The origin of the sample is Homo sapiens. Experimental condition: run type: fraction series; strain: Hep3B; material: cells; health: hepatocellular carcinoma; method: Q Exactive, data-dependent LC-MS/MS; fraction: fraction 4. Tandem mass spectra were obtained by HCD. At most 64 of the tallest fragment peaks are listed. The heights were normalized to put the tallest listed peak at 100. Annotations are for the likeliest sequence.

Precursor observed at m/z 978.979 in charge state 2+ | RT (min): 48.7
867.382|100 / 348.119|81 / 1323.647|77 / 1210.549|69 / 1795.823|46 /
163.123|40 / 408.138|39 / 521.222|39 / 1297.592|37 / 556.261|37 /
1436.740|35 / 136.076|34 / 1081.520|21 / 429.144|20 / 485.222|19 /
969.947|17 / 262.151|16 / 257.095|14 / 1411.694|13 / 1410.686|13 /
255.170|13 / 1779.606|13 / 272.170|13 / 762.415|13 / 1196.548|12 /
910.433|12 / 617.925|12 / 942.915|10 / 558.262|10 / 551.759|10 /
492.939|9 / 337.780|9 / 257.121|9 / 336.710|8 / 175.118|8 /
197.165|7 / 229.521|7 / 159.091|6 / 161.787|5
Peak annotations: 175.118 [y1]; 262.151 [y2]; 867.382 [y7]; 1081.520 [y9]; 1210.549 [y10]; 1323.647 [y11]; 1436.740 [y12]; 408.138 [b3]; 521.222 [b4]; 136.076 [imm Y]
Best match: (+42.01)-DSYLILETLPTEYDSR
Reliability: 99%
Other possibilities: none found
Molecular formula: C87H133N19O32; Bonds covered: 8 of 15; Protein match: 26S proteasome regulatory subunit 6A (PSMC3, P17980); Observed mass: 1955.943 Da; Residues the ladder does not order: D1-Y3, T8-L9, P10-D14